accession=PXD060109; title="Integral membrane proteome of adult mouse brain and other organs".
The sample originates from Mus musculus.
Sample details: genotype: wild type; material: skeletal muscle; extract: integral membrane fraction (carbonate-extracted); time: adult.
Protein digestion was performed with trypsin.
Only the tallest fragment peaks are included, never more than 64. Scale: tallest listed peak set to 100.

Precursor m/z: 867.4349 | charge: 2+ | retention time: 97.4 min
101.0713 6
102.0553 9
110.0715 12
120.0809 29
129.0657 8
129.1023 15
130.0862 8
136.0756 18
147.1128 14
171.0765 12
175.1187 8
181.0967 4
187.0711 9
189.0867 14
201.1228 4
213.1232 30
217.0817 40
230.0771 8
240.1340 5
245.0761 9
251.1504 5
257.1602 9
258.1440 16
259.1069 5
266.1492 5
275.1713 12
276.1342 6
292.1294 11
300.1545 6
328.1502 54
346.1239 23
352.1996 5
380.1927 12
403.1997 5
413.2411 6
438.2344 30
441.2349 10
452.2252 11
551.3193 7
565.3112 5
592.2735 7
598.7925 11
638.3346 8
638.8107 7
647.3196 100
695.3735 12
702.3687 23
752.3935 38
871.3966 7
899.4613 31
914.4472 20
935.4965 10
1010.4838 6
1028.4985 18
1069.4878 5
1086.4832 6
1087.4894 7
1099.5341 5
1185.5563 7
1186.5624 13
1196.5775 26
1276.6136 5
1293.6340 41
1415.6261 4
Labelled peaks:
  647.32 y12++
  328.15 b3+
  1293.63 y12+
  899.46 b9-H2O+
  213.12 b2+
  1196.58 y11+
  702.37 y6+
  914.45 y8+
  136.08 imm Y
  1028.50 y9+
  110.07 imm H
  380.19 internal PPAN
  598.79 y11++
  452.23 y4+
  441.23 b4+
  187.07 internal AD
  175.12 y1+
  592.27 internal PPANPD
  638.81 y12-NH3++
  413.24 a4+
  300.15 a3+
  1010.48 y9-H2O+
  266.15 internal PPA
  1099.53 y10+
  1276.61 y12-NH3+
  565.31 y5+
  251.15 internal HI
Sequence: [Formyl]-IADLPPANPDHIGGYR
Assignment confidence: 85%
Theoretical neutral mass: 1732.8533 Da
Precursor error: +1.1 ppm
Backbone bonds with an ion: 11 of 15
Order not fixed by the main ion series: I1-A2, P9-D10, G13-Y15